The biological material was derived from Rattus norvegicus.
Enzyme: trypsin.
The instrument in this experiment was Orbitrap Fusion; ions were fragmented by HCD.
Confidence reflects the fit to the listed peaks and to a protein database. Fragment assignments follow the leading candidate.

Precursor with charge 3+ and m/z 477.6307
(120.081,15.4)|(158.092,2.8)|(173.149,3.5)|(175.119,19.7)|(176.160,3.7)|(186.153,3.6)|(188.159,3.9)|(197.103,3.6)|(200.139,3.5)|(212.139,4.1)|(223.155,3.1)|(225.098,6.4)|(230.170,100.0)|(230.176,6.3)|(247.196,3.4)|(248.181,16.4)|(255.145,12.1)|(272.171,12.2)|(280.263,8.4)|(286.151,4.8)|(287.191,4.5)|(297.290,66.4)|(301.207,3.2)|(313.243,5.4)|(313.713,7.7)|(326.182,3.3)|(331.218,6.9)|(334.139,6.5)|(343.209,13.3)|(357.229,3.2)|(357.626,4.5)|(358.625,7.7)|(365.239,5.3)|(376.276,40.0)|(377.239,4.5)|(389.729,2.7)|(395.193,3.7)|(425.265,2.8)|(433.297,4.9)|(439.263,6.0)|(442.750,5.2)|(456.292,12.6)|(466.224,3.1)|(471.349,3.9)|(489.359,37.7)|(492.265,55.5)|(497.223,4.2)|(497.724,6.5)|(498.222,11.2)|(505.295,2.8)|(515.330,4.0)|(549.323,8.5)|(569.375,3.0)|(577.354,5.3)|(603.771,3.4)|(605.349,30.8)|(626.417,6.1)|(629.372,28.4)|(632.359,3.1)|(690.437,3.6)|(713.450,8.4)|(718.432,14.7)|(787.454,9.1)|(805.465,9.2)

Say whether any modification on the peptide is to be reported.
Yes, it bears a TMT 6/10/11-plex tag on the N-terminus and a TMT 6/10/11-plex tag on K8.

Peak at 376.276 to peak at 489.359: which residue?
The gap amounts to 113.083; the matching residue is leucine or isoleucine (L/I) at residue mass 113.084.

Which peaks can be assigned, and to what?
120.08 (imm F) | 230.17 (cleaved tag) | 313.71 (y3++) | 357.23 (y4++) | 376.28 (y1+) | 377.24 (b1+) | 471.35 (y2-H2O+) | 489.36 (y2+) | 492.27 (b2+) | 577.35 (a3+) | 605.35 (b3+) | 626.42 (y3+) | 690.44 (a4+) | 713.45 (y4+) | 718.43 (b4+) | 787.45 (b5-H2O+) | 805.47 (b5+)

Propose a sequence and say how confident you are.
(+229.16)-FDLISHLK(+229.16)
How sure: secure

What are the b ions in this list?
b1, b2, b3, b4 and b5.

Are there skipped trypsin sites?
Zero.

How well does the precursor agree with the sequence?
Using the theoretical m/z of 477.6306, one obtains an error of +0.3 ppm.